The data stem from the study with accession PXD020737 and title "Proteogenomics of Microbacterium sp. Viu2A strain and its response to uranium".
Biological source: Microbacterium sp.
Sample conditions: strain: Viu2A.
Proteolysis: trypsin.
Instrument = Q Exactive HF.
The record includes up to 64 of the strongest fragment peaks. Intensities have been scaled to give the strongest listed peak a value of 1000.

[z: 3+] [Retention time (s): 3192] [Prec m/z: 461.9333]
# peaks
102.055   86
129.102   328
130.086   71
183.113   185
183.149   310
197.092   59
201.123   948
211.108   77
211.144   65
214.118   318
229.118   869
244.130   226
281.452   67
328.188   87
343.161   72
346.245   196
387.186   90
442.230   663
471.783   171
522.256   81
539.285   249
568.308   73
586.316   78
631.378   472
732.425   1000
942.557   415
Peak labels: 346.25 y3 +KAK; 631.38 y6 +GID; 732.43 y7 +T; 942.56 y9 +PL; 471.78 y9++; 229.12 b2 +VE; 328.19 b3 +V; 442.23 b4 +N; 539.29 b5 +P; 129.10 y1-H2O; 130.09 y1-NH3; 211.11 b2-H2O; 522.26 b5-NH3; 201.12 a2; 183.15 int. PL-CO; 211.14 int. PL; 214.12 int. VN; 244.13 int. DK; 343.16 int. EVN; 387.19 int. TGID; 102.06 imm E
Peptide call: VEVNPLTGIDKAK
Confidence in the match: 0.99
Modified residues: none
Elemental formula: C61H106N16O20
Theoretical neutral mass: 1382.7769 Da
Error: +0.8 ppm
Intensity explained: 94%
Backbone bonds with an ion: 7 of 12
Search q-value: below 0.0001
Protein: Succinate--CoA ligase [ADP-forming] subunit beta (sucC, A0AAD3X1V0)
Protein positions: 139-151
Neutral mass: 1382.778 Da